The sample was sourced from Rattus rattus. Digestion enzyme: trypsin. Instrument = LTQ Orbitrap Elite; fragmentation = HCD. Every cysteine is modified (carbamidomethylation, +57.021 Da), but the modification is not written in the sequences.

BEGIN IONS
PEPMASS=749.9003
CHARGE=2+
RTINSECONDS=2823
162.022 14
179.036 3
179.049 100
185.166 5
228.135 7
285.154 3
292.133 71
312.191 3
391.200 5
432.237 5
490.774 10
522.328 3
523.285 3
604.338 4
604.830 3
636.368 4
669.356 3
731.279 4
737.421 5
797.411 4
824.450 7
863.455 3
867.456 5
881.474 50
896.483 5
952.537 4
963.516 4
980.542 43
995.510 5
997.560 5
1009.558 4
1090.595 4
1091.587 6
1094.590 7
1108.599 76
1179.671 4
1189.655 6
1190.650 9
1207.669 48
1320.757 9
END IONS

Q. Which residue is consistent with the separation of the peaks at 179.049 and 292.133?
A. Gap: 113.084 | Match: leucine or isoleucine (L/I) | Residue mass: 113.084

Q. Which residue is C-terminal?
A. Cysteine (C)

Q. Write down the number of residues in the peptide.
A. 14 residues long.

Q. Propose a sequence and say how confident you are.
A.
- IPTPLNTSGVQVIC [confident, 98%]

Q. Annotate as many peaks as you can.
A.
mz,ion
179.049,y1
228.135,internal LN
285.154,internal GVQ
292.133,y2
312.191,b3
391.200,y3
522.328,b5
523.285,internal PTPLN
636.368,b6
737.421,b7
824.450,b8
863.455,b9-H2O
881.474,b9
963.516,b10-NH3
980.542,b10
1090.595,b11-H2O
1091.587,b11-NH3
1108.599,b11
1179.671,a12
1189.655,b12-H2O
1190.650,b12-NH3
1207.669,b12
1320.757,b13

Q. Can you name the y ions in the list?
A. y1, y2 and y3.